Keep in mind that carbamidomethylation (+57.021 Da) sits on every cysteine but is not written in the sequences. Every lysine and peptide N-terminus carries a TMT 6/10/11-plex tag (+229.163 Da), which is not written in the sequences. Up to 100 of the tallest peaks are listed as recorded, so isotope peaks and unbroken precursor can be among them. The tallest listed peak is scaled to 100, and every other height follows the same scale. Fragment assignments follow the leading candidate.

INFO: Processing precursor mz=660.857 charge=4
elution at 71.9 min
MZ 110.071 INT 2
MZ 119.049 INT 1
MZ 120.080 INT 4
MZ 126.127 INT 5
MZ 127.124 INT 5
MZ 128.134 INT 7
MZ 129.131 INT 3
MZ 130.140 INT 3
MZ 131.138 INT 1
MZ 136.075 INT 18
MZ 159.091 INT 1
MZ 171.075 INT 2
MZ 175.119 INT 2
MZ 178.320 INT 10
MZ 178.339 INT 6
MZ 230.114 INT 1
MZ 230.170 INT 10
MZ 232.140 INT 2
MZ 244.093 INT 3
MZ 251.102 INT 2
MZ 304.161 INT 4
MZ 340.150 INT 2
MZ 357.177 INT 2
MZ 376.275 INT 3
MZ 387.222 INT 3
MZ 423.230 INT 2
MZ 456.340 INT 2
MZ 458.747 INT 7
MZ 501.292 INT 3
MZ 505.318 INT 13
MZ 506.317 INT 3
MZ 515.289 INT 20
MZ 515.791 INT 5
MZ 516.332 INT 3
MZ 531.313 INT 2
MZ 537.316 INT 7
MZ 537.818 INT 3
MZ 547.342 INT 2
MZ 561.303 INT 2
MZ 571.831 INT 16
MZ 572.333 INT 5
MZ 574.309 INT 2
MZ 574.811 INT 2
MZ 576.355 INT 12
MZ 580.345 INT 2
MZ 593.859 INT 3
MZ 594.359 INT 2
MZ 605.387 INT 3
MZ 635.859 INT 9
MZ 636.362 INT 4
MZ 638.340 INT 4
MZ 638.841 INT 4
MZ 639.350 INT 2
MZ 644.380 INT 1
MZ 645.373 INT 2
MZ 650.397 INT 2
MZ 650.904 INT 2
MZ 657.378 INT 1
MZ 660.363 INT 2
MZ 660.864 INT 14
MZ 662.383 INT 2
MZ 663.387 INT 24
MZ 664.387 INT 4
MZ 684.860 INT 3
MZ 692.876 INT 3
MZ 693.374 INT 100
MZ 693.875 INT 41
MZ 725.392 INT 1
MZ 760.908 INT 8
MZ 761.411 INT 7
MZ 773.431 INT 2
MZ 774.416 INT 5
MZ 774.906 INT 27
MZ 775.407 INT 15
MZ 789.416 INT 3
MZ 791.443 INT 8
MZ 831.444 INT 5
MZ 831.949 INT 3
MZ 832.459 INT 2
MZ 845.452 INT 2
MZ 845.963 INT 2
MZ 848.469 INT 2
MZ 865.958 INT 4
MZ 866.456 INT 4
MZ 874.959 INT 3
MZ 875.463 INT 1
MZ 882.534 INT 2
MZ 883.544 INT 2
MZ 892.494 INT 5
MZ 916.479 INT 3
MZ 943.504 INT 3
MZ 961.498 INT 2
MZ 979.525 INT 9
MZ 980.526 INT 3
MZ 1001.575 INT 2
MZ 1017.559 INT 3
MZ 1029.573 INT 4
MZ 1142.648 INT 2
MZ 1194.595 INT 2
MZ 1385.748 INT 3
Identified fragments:
m/z 505.318: y2+ +KE
m/z 576.355: y3+ +A
m/z 663.387: y4+ +S
m/z 791.443: y5+ +Q
m/z 892.494: y6+ +T
m/z 979.525: y7+ +S
m/z 845.452: b5+
m/z 423.230: b5++
m/z 916.479: b6+ +A
m/z 458.747: b6++
m/z 1029.573: b7+ +L
m/z 515.289: b7++
m/z 1142.648: b8+ +L
m/z 571.831: b8++
m/z 635.859: b9++ +Q
m/z 1385.748: b10+ +D
m/z 693.374: b10++
m/z 774.906: b11++ +Y
m/z 831.444: b12++ +I
m/z 874.959: b13++ +S
m/z 645.373: y4-H2O+
m/z 773.431: y5-H2O+
m/z 774.416: y5-NH3+
m/z 387.222: y5-H2O++
m/z 684.860: b10-NH3++
m/z 865.958: b13-H2O++
m/z 1001.575: a7+
m/z 230.114: TQ internal
m/z 244.093: QD internal
m/z 357.177: LQD internal
m/z 516.332: SAK internal
m/z 136.075: imm Y
m/z 230.170: tag ion
m/z 126.127: reporter ion
m/z 127.124: reporter ion
m/z 128.134: reporter ion
m/z 129.131: reporter ion
m/z 130.140: reporter ion
m/z 131.138: reporter ion
m/z 506.317: y2+ 13C
m/z 515.791: b7++ 13C
m/z 572.333: b8++ 13C
m/z 636.362: b9++ 13C
m/z 664.387: y4+ 13C
m/z 693.875: b10++ 13C
m/z 775.407: b11++ 13C
m/z 831.949: b12++ 13C
m/z 866.456: b13-H2O++ 13C
m/z 875.463: b13++ 13C
m/z 980.526: y7+ 13C
Putative peptide: RMEAQALLQDYISTQSAKE
Confidence: 99%
Modified residues: only the fixed ones
Backbone bonds with an ion: 13 of 18
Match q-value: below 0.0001
Protein match: Alanyl-tRNA editing protein Aarsd1 (AARSD1, Q9BTE6)
Organism: Homo sapiens

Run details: Species of origin: Homo sapiens. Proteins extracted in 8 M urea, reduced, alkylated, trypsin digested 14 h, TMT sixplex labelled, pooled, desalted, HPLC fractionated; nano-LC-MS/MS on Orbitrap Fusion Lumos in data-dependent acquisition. Experimental condition: material: cultured cells. The protease here was trypsin. Spectra were acquired by HCD fragmentation; the instrument was Orbitrap Fusion Lumos.